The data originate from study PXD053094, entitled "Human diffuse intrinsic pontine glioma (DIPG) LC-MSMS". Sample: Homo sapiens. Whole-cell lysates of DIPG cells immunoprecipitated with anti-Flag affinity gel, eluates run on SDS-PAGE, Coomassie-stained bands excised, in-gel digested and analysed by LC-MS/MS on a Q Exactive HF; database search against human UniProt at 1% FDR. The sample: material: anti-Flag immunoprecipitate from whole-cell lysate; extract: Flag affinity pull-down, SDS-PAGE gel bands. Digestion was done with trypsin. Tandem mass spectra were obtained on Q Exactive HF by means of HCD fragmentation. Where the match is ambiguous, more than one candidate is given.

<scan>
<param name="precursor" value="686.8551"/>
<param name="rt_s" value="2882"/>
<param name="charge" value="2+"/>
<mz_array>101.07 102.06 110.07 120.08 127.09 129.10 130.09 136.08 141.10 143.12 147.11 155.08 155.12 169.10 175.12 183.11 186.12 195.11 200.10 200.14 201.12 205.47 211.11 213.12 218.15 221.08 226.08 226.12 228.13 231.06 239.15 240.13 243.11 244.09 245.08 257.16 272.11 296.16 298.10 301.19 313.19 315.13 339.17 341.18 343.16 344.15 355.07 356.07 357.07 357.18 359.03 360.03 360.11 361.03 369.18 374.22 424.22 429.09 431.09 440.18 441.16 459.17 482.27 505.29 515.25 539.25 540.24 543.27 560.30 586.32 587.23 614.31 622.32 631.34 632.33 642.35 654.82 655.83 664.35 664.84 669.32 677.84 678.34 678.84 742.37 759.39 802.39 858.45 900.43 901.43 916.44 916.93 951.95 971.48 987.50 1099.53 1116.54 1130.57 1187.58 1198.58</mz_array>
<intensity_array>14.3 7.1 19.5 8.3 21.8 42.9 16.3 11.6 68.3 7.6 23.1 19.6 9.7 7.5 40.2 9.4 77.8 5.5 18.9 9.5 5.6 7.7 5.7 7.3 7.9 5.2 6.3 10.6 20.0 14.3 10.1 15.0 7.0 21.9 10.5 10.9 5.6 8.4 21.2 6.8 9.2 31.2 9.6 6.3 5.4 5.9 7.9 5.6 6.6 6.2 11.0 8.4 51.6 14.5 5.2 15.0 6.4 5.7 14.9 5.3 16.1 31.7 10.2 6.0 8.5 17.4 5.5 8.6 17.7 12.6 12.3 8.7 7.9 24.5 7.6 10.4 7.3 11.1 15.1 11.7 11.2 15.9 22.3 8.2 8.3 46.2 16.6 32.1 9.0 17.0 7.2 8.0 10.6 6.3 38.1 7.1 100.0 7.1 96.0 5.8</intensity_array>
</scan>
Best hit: (cam)-KAEEVQAWAQR
Assignment confidence: 0.90
Competing matches: -
Modified residues: carbamidomethylation on the N-terminus | Formula: C59H93N19O19 | Calculated monoisotopic mass: 1371.6895 Da | Mass error: +4.5 ppm | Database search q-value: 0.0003 | Neutral mass: 1371.696 Da
Ions assigned:
| m/z | ion |
|---|---|
| 175.12 | y1 |
| 374.22 | y3 |
| 560.30 | y4 |
| 631.34 | y5 |
| 759.39 | y6 |
| 858.45 | y7 |
| 987.50 | y8 |
| 1116.54 | y9 |
| 1187.58 | y10 |
| 186.12 | b1 |
| 257.16 | b2 |
| 515.25 | b4 |
| 614.31 | b5 |
| 742.37 | b6 |
| 1198.58 | b10 |
| 357.18 | y3-NH3 |
| 543.27 | y4-NH3 |
| 1099.53 | y9-NH3 |
| 239.15 | b2-H2O |
| 240.13 | b2-NH3 |
| 369.18 | b3-NH3 |
| 586.32 | a5 |
| 677.84 | precursor-H2O++ |
| 678.34 | precursor-NH3++ |
| 101.07 | imm Q |
| 102.06 | imm E |